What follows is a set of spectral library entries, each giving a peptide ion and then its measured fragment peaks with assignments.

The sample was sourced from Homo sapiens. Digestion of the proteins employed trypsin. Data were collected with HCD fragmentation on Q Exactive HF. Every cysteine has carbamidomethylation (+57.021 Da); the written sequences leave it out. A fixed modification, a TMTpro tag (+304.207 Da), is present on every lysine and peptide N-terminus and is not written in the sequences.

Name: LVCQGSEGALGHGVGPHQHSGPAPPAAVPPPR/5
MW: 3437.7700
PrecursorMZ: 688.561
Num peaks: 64
110.072 11 H immonium
136.076 3
156.077 5
167.118 3 int(PP-CO)
169.097 3 int(PA)
175.119 6 y1
195.113 6 int(PP)
230.170 3
233.181 3
233.642 19 y4 2+
240.134 4 int(PAA)
266.150 11 int(PAP)
272.172 6 y2
305.214 3 intact tag
309.192 6
310.177 3
337.187 12 int(APPA)
339.203 3 int(PAAV)
352.198 5 y3-NH3
369.225 16 y3
418.299 12 b1
431.743 5
436.256 3 int(PPAAV)
449.250 6 y4-NH3
451.267 8 y9 2+
451.320 5
466.278 100 y4
517.367 22 b2
565.346 8 y5
568.289 3
635.573 3
636.383 10 y6
656.412 3
677.398 7 b3
707.421 6 y7
743.392 3
757.392 3 b12 2+
771.723 3 b20 3+
784.727 3
785.059 5
785.903 4 b13 2+
790.729 7 b21 3+
804.474 17 y8
823.081 4 b22 3+
835.435 5 b14 2+
837.428 9
840.755 4
846.759 29 b23 3+
862.479 3 b5
863.947 3 b15 2+
864.438 3
867.408 3
879.110 3 b24 3+
901.526 3 y9
935.139 4 b26 3+
949.502 3 b6
959.155 4
981.003 4 b17 2+
1025.492 3
1045.035 3 b18 2+
1206.609 3 b9
1215.679 5
1221.702 4
1269.633 5 b23 2+
Posterior probability: 0.99

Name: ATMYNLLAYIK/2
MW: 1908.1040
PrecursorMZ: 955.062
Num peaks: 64
136.076 11 Y immonium
173.150 7
179.170 11
230.171 43
232.177 13
233.181 49
269.125 8
305.215 44 intact tag
348.257 15 a1
362.236 38
368.194 10
376.252 52 b1
388.288 9
447.326 20
451.321 100 y1
465.336 74
475.321 58
477.300 38 b2
499.769 9
564.405 43 y2
578.421 63
580.346 11 a3
590.331 8 b3-H2O
594.395 17
608.341 41 b3
622.390 89
641.401 6
677.488 6
707.480 17
727.469 48 y3
734.513 23
735.469 58
743.409 11 a4
771.404 33 b4
784.474 6
785.471 13
798.507 44 y4
848.558 32
857.454 9 a5
885.448 72 b5
911.591 25 y5
928.585 10
945.608 91
963.586 72
964.589 86
970.540 15 a6
998.533 71 b6
1024.674 10 y6
1060.637 12
1061.637 17
1111.617 46 b7
1138.723 10 y7
1174.720 11
1182.654 48 b8
1232.708 6
1301.788 6 y8
1331.775 6
1345.717 16 b9
1458.796 6 b10
1748.016 15
1749.015 28
1751.057 7
1754.021 12
1755.007 20
Posterior probability: 0.99

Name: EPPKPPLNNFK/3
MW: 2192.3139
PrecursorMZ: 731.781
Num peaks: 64
104.053 13
110.072 14
120.081 12 F immonium
136.076 17
156.077 7
179.170 4
213.504 6
226.119 8
230.171 16
233.181 18
249.160 5
271.140 8
288.102 11
305.215 22 intact tag
306.112 7
325.188 7 int(PLN)
338.720 8
384.224 5
388.288 17
406.262 9 a1
434.258 50 b1
444.191 5
450.317 4
451.320 41 y1
462.203 6
499.274 4
499.776 7
530.838 11 b4 2+
549.310 7
565.365 12
567.336 7 y7 2+
579.379 7
587.362 5 y10 3+
598.389 5 y2
627.416 14 int(PPK)
660.359 7
675.431 12 b7-H2O 2+
676.433 100
678.450 10
693.412 4
712.432 6 y3
772.428 6
788.396 4
789.516 8
800.474 5
803.483 7
809.495 6
826.480 5 y4
880.541 16 y10 2+
886.453 8
900.532 5
903.561 10
906.547 5
972.539 9
973.527 6
979.551 7
1016.589 4
1017.099 6
1036.620 6 y6
1059.653 6
1133.667 30 y7
1598.931 4
1599.937 7
1605.954 6
Posterior probability: 0.99